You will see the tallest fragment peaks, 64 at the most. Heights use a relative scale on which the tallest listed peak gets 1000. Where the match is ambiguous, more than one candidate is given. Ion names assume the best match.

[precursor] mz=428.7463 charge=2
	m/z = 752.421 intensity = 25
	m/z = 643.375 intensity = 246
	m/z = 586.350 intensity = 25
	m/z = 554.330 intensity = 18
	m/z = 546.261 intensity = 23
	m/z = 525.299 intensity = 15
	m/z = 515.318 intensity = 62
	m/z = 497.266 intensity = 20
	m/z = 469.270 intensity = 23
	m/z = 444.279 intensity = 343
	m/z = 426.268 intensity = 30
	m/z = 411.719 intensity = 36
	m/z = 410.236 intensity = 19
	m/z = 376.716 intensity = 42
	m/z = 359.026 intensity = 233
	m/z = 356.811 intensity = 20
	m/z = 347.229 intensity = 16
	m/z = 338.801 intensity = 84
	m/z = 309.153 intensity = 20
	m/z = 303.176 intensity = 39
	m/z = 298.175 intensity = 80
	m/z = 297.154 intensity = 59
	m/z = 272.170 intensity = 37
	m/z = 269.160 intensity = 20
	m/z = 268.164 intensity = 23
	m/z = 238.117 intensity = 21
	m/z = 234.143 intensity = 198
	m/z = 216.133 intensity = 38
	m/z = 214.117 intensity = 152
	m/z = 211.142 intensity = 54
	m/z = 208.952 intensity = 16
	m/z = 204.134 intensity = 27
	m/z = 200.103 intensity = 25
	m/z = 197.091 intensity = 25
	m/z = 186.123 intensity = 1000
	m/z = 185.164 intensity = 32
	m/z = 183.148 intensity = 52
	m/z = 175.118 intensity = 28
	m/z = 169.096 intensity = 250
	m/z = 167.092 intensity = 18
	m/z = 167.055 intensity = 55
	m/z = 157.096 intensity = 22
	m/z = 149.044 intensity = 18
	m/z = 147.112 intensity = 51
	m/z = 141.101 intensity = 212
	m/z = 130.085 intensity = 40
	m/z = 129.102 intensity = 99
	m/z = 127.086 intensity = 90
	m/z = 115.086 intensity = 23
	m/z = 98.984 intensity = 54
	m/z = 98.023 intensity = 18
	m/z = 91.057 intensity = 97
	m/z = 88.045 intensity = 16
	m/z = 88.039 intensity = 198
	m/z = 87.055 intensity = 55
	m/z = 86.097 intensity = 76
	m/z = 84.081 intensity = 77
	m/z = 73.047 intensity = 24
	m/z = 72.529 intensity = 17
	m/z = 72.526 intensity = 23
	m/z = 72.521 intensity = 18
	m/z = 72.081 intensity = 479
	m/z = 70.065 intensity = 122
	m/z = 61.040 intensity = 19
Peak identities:
147.112: y1
234.143: y2
347.229: y3
444.279: y4
515.318: y5
586.350: y6
643.375: y7
214.117: b2
129.102: y1-H2O
130.085: y1-NH3
216.133: y2-H2O
426.268: y4-H2O
197.091: b2-NH3
87.055: a1
186.123: a2
141.101: int(AP-CO)
157.096: int(VG)
169.096: int(AP)
183.148: int(PL-CO)
200.103: int(GAA)
211.142: int(PL)
297.154: int(GAAP)
298.175: int(PLS)
70.065: P immonium
72.081: V immonium
84.081: K-NH3 immonium
86.097: L/I immonium
Leading candidate: NVGAAPLSK
Match confidence: 0.99
Theoretical neutral mass: 855.4814 Da | Mass error: -3.9 ppm | Explained intensity: 72% | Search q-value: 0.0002 | Species: Nitrospira moscoviensis | Order not shown by the fragments: N1-V2

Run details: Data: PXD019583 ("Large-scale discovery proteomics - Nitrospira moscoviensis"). The origin of the sample is Nitrospira moscoviensis. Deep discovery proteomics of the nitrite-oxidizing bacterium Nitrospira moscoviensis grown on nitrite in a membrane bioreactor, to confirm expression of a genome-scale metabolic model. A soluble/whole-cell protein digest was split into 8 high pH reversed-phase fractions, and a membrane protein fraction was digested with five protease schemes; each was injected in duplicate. Digestion protease: trypsin. MS used: Q Exactive.